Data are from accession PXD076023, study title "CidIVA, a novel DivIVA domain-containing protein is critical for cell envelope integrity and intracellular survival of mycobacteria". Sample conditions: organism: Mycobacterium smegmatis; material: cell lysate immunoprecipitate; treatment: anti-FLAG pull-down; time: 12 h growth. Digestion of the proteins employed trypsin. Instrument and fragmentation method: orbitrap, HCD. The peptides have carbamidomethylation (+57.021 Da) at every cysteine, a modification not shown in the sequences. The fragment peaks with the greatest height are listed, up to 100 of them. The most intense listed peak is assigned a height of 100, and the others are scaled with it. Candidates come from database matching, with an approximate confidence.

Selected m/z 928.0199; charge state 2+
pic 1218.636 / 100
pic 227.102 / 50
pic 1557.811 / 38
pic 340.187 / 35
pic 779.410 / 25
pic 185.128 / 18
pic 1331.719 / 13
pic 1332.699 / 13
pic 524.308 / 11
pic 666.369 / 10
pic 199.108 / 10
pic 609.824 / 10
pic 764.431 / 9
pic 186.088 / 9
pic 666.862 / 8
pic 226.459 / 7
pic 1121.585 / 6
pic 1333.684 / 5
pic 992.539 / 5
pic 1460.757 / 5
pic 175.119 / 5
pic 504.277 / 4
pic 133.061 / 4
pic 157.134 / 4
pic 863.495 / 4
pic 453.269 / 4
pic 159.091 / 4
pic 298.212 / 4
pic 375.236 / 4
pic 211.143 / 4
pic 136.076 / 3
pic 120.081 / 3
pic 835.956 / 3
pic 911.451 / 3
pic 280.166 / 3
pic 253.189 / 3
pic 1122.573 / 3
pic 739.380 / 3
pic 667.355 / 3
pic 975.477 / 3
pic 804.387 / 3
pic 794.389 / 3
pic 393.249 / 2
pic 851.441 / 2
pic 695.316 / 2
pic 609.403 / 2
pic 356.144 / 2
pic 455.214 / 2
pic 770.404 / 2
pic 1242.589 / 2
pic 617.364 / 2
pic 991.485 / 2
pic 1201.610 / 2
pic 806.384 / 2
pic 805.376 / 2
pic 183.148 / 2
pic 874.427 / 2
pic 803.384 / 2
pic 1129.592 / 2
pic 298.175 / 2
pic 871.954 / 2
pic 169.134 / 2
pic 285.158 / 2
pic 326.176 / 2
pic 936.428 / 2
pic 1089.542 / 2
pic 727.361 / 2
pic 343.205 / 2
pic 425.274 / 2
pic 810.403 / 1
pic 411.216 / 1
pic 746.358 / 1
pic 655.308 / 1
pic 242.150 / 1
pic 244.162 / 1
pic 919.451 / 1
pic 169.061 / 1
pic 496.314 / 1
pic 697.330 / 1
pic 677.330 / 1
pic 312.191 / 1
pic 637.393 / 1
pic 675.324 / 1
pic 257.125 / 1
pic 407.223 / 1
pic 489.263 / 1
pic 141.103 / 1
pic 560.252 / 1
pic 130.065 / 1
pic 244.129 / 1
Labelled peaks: 175.119: y1; 375.236: y3; 504.277: y4; 617.364: y5; 764.431: y6; 1121.585: y9; 1218.636: y10; 609.824: y10(2+); 1331.719: y11; 666.369: y11(2+); 1460.757: y12; 1557.811: y13; 779.410: y13(2+); 835.956: y14(2+); 185.128: b2; 298.212: b3; 524.308: b5; 637.393: b6; 863.495: b8; 992.539: b9; 1201.610: y10-17; 770.404: y13-18(2+); 157.134: a2; 496.314: a5; 183.148: int IP-28; 199.108: int PE-28; 211.143: int IP; 227.102: int PE; 340.187: int IPE; 356.144: int PEE; 453.269: int IPEL; 455.214: int PEEV; 120.081: immonium F
Candidate sequences:
1. LAIPELPEEVFIESLR [strong]
Molecular formula: C86H139N19O26; Theoretical neutral mass: 1854.0139 Da; Mass error: +6.1 ppm; Measured neutral mass: 1854.025 Da; Stretches of unproven order: L1-A2, S14-L15
Likely co-fragmented peptide: ANVPASMVEYVIMGQVLTAGAGQM[Oxidation]PAR, charge 3, m/z 926.46; its peaks: 186.088: b2; 285.158: b3; 675.324: y6; 746.358: y7; 803.384: y8